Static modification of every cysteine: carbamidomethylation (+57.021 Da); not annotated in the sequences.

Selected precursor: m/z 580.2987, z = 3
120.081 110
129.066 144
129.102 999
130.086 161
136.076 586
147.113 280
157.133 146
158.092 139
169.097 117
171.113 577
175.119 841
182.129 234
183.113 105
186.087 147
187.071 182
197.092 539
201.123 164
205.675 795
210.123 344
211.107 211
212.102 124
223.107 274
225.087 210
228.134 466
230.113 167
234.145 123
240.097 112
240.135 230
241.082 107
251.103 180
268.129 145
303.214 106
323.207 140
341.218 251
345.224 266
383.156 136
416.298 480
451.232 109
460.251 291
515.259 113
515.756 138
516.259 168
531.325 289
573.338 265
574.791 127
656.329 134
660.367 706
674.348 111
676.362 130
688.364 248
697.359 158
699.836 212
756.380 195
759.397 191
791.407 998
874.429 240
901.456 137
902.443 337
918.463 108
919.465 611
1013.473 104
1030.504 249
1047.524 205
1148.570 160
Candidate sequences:
#1 GK(ac)LSYTQQMEDLKR	fair
#2 (ac)-GKLSYTQQMEDLKR	speculative
Organism: Mus musculus
Assigned peaks for the leading candidate: {"175.119": "y1 +R", "303.214": "y2 +K", "416.298": "y3 +L", "531.325": "y4 +D", "660.367": "y5 +E", "791.407": "y6 +M", "919.465": "y7 +Q", "1047.524": "y8 +Q", "1148.570": "y9 +T", "574.791": "y9^2+", "699.836": "y11^2+ +SY", "756.380": "y12^2+ +L", "228.134": "b2 +GK(ac)", "341.218": "b3 +L", "171.113": "b3^2+", "158.092": "y1-17", "901.456": "y7-18", "902.443": "y7-17", "451.232": "y7-18^2+", "1030.504": "y8-17", "515.259": "y8-18^2+", "515.756": "y8-17^2+", "210.123": "b2-18", "211.107": "b2-17", "323.207": "b3-18", "674.348": "b6-18", "183.113": "internal-LS-18", "201.123": "internal-LS", "212.102": "internal-TQ-18", "223.107": "internal-SY-28", "230.113": "internal-TQ", "251.103": "internal-SY", "136.076": "imm(Y)", "516.259": "y8-17^2+ isotope"}

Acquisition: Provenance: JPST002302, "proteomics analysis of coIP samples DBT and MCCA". Organism(s): Mus musculus. Sample conditions: treatment: IgG control pull-down. Protein cleavage by trypsin. Measured on Q Exactive (HCD).